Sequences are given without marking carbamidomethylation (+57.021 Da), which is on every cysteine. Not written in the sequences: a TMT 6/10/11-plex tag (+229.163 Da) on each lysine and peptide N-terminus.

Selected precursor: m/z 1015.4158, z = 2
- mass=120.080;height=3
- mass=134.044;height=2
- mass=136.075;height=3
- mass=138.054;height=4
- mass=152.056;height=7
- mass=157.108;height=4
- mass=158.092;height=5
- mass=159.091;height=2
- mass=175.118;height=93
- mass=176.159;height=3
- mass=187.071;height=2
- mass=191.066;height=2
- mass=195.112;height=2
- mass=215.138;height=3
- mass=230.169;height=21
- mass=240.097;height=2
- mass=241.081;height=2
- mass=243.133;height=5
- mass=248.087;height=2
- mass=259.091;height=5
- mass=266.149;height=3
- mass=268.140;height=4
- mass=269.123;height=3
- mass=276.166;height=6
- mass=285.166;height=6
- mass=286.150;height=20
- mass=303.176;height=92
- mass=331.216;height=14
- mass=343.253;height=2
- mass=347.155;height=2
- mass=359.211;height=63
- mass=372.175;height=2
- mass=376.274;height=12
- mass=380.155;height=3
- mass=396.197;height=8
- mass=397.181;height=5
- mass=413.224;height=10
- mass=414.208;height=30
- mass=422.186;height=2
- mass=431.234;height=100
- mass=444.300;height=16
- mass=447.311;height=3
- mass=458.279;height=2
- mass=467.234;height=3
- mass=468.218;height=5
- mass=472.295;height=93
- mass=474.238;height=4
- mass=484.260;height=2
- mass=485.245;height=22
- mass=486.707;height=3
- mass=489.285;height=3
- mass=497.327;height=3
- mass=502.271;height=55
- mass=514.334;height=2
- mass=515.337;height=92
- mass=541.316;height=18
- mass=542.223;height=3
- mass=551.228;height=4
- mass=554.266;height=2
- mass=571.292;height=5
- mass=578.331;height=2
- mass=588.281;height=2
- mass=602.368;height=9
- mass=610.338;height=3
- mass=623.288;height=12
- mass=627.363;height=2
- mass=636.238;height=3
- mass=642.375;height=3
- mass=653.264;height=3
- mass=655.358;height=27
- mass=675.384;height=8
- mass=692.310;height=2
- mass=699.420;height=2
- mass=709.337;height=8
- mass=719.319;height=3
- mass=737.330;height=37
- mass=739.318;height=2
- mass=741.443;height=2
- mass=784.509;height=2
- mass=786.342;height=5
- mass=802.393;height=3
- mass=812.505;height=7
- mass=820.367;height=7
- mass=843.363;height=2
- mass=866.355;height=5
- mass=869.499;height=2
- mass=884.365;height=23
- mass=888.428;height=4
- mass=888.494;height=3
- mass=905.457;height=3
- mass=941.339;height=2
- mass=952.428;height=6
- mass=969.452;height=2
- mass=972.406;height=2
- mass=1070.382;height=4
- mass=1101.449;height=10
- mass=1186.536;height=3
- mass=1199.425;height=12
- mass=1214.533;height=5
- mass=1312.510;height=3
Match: EDNS(+79.97)EGEEILEEVGGD - very likely
Theoretical neutral mass: 2028.8252 Da
From protein: Chromodomain-helicase-DNA-binding protein 4 (CHD4, Q14839)
Protein positions: 425-440
Observed mass: 2028.817 Da
Peptide ends: one end was not made by the enzyme
Stretches of unproven order: S4-G6, L10-E12
Fragment matches:
y1	134.04
y2	191.07
tag ion	230.17
y3	248.09
a1	331.22
y4	347.16
b1	359.21
b2	474.24
b3	588.28
b5-H3PO4	786.34
b6-H3PO4	843.36
b6	941.34
b7-H3PO4	972.41
b7	1070.38
b8-H3PO4	1101.45
b8	1199.43
b9-H3PO4	1214.53
b9	1312.51

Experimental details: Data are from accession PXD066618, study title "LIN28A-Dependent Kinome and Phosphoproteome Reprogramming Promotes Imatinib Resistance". Species sampled: Homo sapiens. Recorded for this sample: material: cells; medium: IMDM with GlutaMAX and 10% fetal bovine serum; extract: pSer/pThr phosphopeptides (Ti4+-IMAC). Digest: trypsin. The measurements used Q Exactive Plus as the mass spectrometer and HCD for fragmentation.